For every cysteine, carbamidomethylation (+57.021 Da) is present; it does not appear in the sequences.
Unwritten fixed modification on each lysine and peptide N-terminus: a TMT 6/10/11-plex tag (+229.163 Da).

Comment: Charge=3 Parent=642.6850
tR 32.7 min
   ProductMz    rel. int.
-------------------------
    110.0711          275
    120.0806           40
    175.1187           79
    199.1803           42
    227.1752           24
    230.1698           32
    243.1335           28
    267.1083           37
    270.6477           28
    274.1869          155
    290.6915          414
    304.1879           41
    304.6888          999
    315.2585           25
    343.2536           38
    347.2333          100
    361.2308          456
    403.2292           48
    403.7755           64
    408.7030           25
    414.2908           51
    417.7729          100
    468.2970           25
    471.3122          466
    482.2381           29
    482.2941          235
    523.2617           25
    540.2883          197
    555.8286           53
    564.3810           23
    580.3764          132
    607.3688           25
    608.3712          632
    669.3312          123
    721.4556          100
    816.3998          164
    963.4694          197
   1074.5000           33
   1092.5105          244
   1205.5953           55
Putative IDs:
- IAGHLIEFFEHEVR | confident, 99%
Monoisotopic mass: 1925.0362 Da
Share of listed intensity explained: 88%
Backbone bonds with an ion: 13 of 13
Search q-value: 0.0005
Stretches of unproven order: none
Ion assignments:
175.1187 y1
274.1869 y2
403.2292 y3
540.2883 y4
270.6477 y4++
669.3312 y5
816.3998 y6
408.7030 y6++
963.4694 y7
482.2381 y7++
1092.5105 y8
1205.5953 y9
343.2536 b1
414.2908 b2
471.3122 b3
608.3712 b4
304.6888 b4++
721.4556 b5
361.2308 b5++
417.7729 b6++
482.2941 b7++
555.8286 b8++
523.2617 y4-NH3
1074.5000 y8-H2O
315.2585 a1
580.3764 a4
199.1803 int LI-CO
227.1752 int LI
243.1335 int IE
267.1083 int EH
110.0711 imm H
120.0806 imm F
230.1698 intact tag

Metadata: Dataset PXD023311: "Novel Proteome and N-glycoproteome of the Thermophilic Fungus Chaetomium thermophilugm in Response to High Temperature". The sample was sourced from Thermochaetoides thermophila. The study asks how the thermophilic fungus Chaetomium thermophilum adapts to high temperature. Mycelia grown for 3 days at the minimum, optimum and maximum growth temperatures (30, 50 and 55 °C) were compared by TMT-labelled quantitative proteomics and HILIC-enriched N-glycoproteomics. Proteins were cut into peptides with trypsin. Instrument: Q Exactive Plus, HCD.